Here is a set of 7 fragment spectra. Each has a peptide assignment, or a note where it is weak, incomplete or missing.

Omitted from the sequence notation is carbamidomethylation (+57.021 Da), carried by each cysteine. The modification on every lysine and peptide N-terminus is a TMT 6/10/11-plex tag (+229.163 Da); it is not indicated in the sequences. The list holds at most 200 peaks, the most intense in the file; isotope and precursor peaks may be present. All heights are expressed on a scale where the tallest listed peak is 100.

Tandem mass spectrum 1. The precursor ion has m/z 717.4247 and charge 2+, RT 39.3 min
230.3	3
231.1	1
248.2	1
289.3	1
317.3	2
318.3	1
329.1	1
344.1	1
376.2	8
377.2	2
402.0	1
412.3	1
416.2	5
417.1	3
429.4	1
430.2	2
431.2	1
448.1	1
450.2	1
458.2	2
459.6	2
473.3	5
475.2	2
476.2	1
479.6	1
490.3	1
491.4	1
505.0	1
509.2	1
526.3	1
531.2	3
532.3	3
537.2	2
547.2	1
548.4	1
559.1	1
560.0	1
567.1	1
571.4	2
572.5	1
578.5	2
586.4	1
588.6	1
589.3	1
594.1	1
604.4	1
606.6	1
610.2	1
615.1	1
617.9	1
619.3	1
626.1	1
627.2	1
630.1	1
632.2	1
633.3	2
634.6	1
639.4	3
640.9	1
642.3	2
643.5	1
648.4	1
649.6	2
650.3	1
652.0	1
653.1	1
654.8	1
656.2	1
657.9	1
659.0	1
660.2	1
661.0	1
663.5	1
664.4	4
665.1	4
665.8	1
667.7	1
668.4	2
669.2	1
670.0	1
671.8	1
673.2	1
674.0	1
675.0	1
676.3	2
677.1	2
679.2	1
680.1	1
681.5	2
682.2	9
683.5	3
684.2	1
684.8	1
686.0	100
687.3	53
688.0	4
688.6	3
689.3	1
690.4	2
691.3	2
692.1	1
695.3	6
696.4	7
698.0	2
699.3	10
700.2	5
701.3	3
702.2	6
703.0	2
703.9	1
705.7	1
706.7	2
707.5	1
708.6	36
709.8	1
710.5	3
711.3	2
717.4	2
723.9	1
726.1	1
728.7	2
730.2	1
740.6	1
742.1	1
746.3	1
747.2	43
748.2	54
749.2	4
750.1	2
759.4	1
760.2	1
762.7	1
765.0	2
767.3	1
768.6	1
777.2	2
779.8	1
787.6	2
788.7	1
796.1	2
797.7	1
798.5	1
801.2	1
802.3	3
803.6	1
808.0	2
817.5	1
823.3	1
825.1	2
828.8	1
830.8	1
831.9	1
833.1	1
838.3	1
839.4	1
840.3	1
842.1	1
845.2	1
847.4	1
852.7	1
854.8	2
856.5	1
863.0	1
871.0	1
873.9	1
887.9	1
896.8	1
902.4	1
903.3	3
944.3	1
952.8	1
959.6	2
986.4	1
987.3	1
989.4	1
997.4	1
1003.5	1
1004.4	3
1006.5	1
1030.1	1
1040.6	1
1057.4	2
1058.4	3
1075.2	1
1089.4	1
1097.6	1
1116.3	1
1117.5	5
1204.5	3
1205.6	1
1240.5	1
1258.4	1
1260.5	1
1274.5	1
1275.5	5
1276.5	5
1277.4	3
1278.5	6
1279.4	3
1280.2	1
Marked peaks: y4 686.0 | b5 747.2 | y1 376.2 | b3 531.2 | b2 430.2 | b8 1057.4 | y2 475.2 | y1+i 377.2 | y2+i 476.2
Leading candidate: SLTTDPNVK as its M+1 isotope
Chance of being right: 0.95

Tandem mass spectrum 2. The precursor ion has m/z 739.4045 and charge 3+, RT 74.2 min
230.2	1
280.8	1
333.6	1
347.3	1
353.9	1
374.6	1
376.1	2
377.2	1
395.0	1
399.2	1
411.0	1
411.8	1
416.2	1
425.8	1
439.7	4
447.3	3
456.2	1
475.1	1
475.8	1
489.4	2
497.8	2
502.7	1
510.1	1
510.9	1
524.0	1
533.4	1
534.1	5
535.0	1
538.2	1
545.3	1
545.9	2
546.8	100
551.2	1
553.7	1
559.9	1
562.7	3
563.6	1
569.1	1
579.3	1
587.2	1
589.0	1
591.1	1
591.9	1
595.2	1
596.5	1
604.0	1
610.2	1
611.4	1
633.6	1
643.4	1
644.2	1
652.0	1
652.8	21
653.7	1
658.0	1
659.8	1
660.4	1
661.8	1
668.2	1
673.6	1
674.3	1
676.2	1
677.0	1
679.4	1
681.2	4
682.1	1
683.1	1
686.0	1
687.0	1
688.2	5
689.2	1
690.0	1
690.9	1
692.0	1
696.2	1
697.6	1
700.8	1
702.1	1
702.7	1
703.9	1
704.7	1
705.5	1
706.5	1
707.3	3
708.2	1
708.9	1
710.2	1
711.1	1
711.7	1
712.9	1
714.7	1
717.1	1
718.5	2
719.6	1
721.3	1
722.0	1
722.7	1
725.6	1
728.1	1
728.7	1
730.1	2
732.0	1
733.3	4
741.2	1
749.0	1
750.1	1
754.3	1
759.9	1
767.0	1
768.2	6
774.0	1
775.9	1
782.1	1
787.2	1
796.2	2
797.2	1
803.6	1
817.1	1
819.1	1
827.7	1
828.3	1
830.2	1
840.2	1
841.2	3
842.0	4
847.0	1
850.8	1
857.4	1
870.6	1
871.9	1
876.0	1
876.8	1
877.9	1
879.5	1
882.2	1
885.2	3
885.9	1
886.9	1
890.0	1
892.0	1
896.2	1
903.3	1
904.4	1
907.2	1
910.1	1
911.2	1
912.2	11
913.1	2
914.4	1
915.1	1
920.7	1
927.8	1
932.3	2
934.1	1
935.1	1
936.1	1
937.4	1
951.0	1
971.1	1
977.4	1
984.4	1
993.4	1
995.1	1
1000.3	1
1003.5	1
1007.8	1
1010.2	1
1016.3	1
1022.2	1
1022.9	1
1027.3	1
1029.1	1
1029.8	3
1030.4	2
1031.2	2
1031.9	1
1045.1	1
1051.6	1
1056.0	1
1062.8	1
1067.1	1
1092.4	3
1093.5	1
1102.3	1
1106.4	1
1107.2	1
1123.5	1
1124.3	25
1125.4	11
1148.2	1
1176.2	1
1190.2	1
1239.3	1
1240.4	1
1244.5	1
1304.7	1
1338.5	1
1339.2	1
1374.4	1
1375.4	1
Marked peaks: b5²⁺ 546.8 | y8 1124.3 | b7²⁺ 652.8 | y6 912.2 | y8+i 1125.4 | b9²⁺ 768.2 | y3 534.1 | b8²⁺ 688.2 | y4 681.2 | b10²⁺ 842.0 | b3²⁺ 439.7 | b5 1092.4 | y5 841.2 | y8²⁺ 562.7 | b11²⁺ 885.2 | b4²⁺ 489.4 | y1 376.1 | y6+i 913.1 | b5+i 1093.5 | y3+i 535.0 | y4+i 682.1 | y1+i 377.2
Leading candidate: KYQVDPDACFSAK
Chance of being right: 0.99

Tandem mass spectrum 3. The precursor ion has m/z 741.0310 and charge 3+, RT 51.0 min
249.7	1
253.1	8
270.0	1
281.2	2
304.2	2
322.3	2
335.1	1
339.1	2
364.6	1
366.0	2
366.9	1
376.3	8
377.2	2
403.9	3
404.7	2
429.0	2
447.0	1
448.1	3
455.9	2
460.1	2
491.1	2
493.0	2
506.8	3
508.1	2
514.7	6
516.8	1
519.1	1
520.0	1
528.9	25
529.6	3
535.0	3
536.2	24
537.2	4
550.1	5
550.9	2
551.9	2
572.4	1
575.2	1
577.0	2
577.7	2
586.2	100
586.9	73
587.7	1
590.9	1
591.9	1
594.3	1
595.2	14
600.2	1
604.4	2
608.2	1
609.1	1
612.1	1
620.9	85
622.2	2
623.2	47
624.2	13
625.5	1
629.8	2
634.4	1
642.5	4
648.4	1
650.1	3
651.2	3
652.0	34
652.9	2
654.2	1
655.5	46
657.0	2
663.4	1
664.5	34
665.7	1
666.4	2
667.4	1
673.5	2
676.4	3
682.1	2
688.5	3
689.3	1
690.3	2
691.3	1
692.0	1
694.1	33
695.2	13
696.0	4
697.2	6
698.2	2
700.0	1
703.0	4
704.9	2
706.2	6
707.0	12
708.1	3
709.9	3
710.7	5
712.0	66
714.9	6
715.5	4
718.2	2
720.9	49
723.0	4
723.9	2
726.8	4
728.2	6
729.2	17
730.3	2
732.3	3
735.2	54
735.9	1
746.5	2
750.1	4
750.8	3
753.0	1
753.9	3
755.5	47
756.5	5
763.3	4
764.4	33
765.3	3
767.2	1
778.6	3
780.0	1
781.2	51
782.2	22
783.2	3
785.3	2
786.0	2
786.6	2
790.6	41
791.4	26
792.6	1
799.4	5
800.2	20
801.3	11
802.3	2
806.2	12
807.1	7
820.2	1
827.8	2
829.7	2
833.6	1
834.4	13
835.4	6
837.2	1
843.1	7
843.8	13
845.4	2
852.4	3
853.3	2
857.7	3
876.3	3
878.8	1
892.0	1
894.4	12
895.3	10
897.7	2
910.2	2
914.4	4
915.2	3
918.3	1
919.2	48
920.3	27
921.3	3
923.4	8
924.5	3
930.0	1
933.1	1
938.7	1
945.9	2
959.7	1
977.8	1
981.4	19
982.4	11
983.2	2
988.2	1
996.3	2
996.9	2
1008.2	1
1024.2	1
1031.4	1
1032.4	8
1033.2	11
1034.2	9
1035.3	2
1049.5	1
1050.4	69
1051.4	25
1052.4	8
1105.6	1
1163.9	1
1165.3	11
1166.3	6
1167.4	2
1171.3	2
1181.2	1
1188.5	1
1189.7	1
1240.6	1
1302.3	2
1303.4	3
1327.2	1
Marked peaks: b7²⁺ 586.2 | b8²⁺ 620.9 | y8 1050.4 | parent-H2O³⁺ 735.2 | y5 781.2 | b10²⁺ 720.9 | b5 919.2 | y3 623.2 | y10²⁺ 652.0 | b9²⁺ 664.5 | y4 694.1 | b11²⁺ 764.4 | b5+i 920.3 | y8+i 1051.4 | y2 536.2 | y5+i 782.2 | b12²⁺ 800.2 | y7 981.4 | y4+i 695.2 | b13-H2O²⁺ 834.4 | y3+i 624.2 | b13²⁺ 843.8 | y6 894.4 | b4 806.2 | y7+i 982.4 | y1 376.3 | y8-H2O 1032.4 | b14²⁺ 923.4 | b4+i 807.1 | y2+i 537.2 | y1+i 377.2 | y14²⁺ 945.9
Leading candidate: TCEWIHDS[Dehydrated]SLSASCK
Chance of being right: 0.80
Other possibilities: TCEWIHDSS[Dehydrated]LSASCK [0.05]

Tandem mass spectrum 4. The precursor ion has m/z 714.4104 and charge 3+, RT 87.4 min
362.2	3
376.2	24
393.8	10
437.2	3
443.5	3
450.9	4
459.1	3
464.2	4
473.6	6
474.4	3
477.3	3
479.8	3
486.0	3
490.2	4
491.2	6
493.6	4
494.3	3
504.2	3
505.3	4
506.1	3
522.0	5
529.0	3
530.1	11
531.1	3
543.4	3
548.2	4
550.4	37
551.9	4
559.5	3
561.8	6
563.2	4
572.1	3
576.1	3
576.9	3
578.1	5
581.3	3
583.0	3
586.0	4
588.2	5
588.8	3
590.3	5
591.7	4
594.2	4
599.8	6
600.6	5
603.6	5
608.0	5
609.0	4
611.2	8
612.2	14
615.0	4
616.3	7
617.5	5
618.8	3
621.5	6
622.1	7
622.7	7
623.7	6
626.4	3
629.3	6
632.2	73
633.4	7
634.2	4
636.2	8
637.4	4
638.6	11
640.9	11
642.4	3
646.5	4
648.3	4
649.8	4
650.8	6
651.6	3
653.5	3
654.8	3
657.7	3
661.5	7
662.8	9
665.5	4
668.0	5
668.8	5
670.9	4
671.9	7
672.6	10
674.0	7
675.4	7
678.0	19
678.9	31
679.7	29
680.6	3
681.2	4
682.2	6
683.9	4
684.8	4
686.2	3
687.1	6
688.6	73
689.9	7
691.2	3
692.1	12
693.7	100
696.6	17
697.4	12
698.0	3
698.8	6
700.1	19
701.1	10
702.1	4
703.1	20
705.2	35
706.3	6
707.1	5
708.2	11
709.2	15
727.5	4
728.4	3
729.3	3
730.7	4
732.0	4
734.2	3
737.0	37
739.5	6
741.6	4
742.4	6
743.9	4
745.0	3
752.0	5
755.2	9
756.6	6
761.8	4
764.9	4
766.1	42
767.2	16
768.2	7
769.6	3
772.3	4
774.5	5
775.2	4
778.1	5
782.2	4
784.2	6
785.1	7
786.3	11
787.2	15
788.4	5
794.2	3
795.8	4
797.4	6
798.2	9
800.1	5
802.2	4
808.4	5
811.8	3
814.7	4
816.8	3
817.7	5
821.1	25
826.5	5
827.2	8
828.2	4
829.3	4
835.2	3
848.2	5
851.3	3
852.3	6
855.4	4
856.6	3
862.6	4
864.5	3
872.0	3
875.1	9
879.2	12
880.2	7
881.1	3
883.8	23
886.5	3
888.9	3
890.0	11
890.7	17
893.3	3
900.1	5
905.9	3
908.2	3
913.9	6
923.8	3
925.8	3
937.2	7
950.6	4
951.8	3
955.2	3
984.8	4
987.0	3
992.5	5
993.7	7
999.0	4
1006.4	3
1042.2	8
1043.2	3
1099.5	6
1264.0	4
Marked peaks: b10²⁺ 688.6 | b9²⁺ 632.2 | y4 766.1 | b8²⁺ 550.4 | y1 376.2 | b13²⁺ 883.8 | y9²⁺ 678.0 | y4+i 767.2 | y3 709.2 | b3-H2O 612.2 | y5 879.2 | b5 786.3 | b5²⁺ 393.8 | y6 1042.2 | y5+i 880.2 | y2 491.2 | y6+i 1043.2
Leading candidate: RPFGVSLLYIGW[Dioxidation]DK
Chance of being right: 0.90

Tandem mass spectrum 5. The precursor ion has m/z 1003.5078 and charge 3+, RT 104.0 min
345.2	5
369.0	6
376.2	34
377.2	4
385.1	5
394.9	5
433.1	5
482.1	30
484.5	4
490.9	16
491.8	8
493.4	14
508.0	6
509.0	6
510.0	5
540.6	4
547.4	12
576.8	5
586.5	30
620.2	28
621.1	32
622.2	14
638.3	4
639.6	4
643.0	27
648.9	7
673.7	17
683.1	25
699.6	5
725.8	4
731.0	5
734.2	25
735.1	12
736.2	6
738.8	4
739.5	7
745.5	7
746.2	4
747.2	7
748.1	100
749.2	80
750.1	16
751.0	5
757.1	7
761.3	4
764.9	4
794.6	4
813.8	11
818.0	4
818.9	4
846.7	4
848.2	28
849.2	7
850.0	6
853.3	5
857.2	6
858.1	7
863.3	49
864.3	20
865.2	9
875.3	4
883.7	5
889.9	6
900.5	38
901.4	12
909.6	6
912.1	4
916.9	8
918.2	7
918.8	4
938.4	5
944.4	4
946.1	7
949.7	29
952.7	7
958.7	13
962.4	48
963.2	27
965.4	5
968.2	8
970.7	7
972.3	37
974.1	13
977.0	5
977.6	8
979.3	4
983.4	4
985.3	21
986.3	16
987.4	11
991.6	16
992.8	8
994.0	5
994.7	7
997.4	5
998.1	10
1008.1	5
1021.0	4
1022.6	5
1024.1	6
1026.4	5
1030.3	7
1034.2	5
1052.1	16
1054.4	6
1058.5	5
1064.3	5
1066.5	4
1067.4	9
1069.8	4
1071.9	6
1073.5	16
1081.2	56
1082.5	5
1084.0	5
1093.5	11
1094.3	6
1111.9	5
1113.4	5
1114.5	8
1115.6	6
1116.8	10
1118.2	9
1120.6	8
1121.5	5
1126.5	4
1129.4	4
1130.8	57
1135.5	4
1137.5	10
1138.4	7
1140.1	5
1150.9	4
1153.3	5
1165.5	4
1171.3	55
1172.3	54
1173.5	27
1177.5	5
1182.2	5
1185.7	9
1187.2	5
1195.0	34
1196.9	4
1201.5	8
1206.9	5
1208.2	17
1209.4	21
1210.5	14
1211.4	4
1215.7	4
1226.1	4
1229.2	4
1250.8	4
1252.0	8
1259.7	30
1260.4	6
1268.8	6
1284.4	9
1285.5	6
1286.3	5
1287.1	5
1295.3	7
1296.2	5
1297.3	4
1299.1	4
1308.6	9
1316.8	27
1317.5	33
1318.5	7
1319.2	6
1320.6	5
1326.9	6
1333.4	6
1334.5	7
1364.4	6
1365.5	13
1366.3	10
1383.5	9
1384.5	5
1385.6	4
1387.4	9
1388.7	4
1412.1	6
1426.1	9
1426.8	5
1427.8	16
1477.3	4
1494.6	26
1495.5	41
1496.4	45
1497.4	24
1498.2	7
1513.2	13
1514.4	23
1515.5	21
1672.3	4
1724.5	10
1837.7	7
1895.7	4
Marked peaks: y11²⁺ or b11-H2O²⁺ 748.1 | y8 1171.3 | b5 863.3 | b6 962.4 | b11-H2O+i 1496.4 | b11-H2O 1495.5 | y14²⁺ 900.5 | b19²⁺ 1195.0 | y1 376.2 | b3 621.1 | y3 620.2 | y5 848.2 | b6+i 963.2 | y9²⁺ 643.0 | b21²⁺ 1316.8 | y11 1494.6 | b4 734.2 | y6 985.3 | b5+i 864.3 | y6+i 986.3 | b3+i 622.2 | b4+i 735.1 | y12²⁺ 813.8 | b7 1093.5 | y18²⁺ 1137.5 | y9 1284.4 | y7 1114.5 | y5+i 849.2 | b7+i 1094.3 | y7+i 1115.6 | y9+i 1285.5 | b2 508.0 | b6-H2O 944.4 | y1+i 377.2
Leading candidate: DYIIEVMDSSMPLIGEHVEEDK as its M+1 isotope
Chance of being right: 0.99

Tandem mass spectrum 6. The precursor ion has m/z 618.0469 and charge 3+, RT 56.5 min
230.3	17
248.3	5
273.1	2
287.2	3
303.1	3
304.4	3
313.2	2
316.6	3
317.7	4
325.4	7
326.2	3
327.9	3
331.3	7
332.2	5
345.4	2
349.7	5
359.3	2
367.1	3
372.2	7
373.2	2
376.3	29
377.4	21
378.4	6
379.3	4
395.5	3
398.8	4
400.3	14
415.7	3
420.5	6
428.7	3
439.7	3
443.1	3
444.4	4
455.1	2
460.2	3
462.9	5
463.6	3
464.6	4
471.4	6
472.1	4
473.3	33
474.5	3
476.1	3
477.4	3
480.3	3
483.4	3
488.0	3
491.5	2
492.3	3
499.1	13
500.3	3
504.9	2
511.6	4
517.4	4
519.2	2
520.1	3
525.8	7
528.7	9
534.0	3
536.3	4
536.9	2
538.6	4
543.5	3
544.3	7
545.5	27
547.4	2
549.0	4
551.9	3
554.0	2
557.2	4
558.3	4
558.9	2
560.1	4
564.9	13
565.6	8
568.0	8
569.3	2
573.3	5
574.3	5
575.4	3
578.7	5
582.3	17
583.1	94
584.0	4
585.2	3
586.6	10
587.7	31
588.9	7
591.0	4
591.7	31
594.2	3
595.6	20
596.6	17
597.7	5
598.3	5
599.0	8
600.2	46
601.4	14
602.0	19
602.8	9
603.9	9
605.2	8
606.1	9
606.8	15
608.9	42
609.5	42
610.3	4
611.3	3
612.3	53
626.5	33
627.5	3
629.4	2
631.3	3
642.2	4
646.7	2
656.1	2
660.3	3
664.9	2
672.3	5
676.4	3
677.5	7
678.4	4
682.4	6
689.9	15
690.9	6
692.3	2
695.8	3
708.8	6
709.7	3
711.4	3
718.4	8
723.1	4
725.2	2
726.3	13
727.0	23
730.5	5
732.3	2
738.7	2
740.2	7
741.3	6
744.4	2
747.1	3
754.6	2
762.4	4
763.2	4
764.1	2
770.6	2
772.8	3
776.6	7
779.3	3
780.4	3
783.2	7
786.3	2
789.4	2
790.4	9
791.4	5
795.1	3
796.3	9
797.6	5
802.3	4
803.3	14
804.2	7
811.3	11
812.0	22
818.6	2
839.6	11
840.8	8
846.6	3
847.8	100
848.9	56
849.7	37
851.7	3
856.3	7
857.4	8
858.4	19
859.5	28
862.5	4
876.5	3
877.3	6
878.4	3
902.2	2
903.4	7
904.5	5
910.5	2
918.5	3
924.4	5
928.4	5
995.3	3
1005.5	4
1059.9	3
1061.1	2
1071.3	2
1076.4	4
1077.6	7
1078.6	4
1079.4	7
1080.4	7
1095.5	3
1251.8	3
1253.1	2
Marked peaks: b4 600.2 | y2 473.3 | y9²⁺ 626.5 | y1 376.3 | b4-H2O 582.3 | b11²⁺ 689.9 | b4+i 601.4 | b2 400.3 | y11²⁺ 726.3 | b6 796.3 | y7²⁺ 528.7 | y9 1251.8 | b1 287.2 | y3 629.4
Leading candidate: GIAEPVQAVQRPK as its M+1 isotope
Chance of being right: 0.98

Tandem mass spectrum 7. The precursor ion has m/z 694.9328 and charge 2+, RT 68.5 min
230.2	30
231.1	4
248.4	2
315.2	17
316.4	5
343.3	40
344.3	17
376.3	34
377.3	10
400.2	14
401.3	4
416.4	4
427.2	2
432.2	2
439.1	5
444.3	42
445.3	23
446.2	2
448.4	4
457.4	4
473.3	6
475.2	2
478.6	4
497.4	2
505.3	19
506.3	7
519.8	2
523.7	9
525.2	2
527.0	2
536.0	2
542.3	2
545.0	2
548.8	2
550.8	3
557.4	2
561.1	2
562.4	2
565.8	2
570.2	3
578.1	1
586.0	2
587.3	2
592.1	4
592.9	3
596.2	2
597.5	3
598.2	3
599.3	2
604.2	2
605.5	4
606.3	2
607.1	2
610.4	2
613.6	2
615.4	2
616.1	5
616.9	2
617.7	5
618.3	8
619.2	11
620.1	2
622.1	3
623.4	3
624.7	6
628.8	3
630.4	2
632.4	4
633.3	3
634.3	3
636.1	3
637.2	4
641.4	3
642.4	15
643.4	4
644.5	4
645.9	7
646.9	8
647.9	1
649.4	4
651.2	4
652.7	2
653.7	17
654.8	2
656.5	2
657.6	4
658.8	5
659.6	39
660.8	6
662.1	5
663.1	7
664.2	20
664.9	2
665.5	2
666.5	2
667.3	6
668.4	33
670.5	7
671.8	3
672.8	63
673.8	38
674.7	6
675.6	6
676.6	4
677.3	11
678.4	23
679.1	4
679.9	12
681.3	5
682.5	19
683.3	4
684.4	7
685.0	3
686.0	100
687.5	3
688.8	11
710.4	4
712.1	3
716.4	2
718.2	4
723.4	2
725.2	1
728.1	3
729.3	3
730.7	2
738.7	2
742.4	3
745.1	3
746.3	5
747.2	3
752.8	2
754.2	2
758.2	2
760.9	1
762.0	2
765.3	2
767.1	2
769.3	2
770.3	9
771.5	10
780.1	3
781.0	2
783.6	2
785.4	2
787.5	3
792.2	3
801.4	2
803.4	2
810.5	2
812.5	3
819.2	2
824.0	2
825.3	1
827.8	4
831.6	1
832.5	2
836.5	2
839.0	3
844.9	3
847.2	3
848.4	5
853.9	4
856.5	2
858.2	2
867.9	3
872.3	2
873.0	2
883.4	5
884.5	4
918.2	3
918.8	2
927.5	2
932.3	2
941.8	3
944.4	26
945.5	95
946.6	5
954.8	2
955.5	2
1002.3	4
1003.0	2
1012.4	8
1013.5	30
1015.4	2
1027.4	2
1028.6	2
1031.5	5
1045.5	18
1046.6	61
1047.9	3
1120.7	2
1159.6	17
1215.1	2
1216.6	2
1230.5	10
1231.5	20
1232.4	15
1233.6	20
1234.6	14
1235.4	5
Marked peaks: b2 444.3 | b1 343.3 | y1 376.3 | y2 505.3 | y7 1045.5 | a1 315.2 | b4 642.4 | y1+i 377.3 | y3 618.3 | y2+i 506.3 | b4+i 643.4 | a2 416.4
Leading candidate: ITPTQIEK as its M+1 isotope
Chance of being right: 0.95

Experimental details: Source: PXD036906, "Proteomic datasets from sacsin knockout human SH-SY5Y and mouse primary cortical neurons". The analysed material came from Mus musculus. The peptides result from digestion with trypsin. Frag. method: CID. Fragment masses are of low resolution, good to about 0.5 m/z.